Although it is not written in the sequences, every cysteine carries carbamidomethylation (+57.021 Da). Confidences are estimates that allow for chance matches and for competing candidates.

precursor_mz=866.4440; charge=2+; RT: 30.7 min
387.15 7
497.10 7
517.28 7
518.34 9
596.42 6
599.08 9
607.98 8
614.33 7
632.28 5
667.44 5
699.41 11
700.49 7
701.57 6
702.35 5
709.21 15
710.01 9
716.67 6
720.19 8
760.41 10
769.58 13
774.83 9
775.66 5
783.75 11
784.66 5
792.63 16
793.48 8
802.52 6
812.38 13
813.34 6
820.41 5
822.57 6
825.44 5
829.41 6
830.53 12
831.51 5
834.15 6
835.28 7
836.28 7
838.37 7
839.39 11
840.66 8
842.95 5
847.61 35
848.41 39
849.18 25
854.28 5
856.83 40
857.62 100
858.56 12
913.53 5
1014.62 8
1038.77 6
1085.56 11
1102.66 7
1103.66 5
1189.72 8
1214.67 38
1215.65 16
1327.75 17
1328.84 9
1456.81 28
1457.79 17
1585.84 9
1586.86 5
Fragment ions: 387.15 (y3-H2O), 517.28 (y9++), 518.34 (y4), 699.41 (b6), 802.52 (y7-NH3), 812.38 (b7), 813.34 (b7 M+1), 857.62 (prec-H2O++), 913.53 (b8), 1014.62 (b9), 1085.56 (b10), 1214.67 (b11), 1215.65 (b11 M+1), 1327.75 (b12), 1328.84 (b12 M+1), 1456.81 (b13), 1457.79 (b13 M+1), 1585.84 (b14), 1586.86 (b14 M+1)
ID: ANEIRDLTTAEIEQ[+0.9840]K (90%); or ANEIRDLTTAEIEQK at M+1 (5%)
Modifications: deamidation on Q14
Mass error: +2.8 ppm
Intensity explained: 42%
Protein's organism: Bacillus subtilis
Measured neutral mass: 1730.873 Da
Order not fixed by the main ion series: A1-D6

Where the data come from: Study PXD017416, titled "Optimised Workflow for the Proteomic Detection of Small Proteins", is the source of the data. Organism: Bacillus subtilis subsp. subtilis str. 168. Sample details: strain: 168 trp+; material: cells (intracellular proteins); extract: Lys-C digest; method: LTQ Orbitrap Elite, CID. Precursor fragmentation: CID. Fragments were measured at unit resolution, so match them within 0.5 m/z.